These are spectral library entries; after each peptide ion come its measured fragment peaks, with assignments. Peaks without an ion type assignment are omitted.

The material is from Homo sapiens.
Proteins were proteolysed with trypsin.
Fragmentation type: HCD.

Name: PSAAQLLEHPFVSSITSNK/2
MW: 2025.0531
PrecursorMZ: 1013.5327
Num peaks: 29
129.102 51 y1-H2O
147.112 27 y1
185.092 24 b2
200.103 14 internal AQ
238.117 37 b3-H2O
244.129 19 y2-NH3
256.128 71 b3
261.155 30 y2
271.139 17 internal AAQ
299.171 19 a4
327.165 54 b4
344.193 28 internal PFV
348.187 36 y3
438.197 19 b5-NH3
449.233 67 y4
455.224 71 b5
540.311 27 a6
568.308 59 b6
649.353 16 y6
723.875 18 b14-H2O²⁺
736.383 33 y7
810.436 32 b8
919.500 39 a9
947.492 66 b9
1079.572 100 y10
1216.629 45 y11
1345.669 28 y12
1458.756 33 y13
1571.849 19 y14
Probability: 99%

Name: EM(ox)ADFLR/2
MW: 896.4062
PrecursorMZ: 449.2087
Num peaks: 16
175.119 19 y1
213.086 5 b2-CH4SO
259.074 57 b2-H2O
277.085 4 b2
288.202 19 y2
330.111 13 b3-H2O
352.689 4 y6-CH4SO²⁺
384.688 5 y6²⁺
417.210 4 parent-CH4SO²⁺
435.271 42 y3
445.138 18 b4-H2O
550.297 38 y4
592.205 2 b5-H2O
603.323 4 y5-H2O
621.334 100 y5
768.367 2 y6
Probability: 99%

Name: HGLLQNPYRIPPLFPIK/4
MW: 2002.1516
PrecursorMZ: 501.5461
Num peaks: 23
147.113 28 y1
183.149 32 internal IP-CO
195.088 32 b2
211.145 16 internal IP
260.197 12 y2
290.161 28 b3-H2O
308.171 65 b3
357.250 100 y3
393.261 12 a4
406.256 14 y7²⁺
417.223 16 internal PYR
421.255 83 b4
504.317 44 y4
540.291 77 b9²⁺
549.314 42 b5
588.320 22 b10-NH3²⁺
596.832 73 b10²⁺
617.401 18 y5
663.360 14 b6
670.908 57 y11²⁺
714.456 43 y6
750.429 14 b13²⁺
811.508 17 y7
Probability: 99%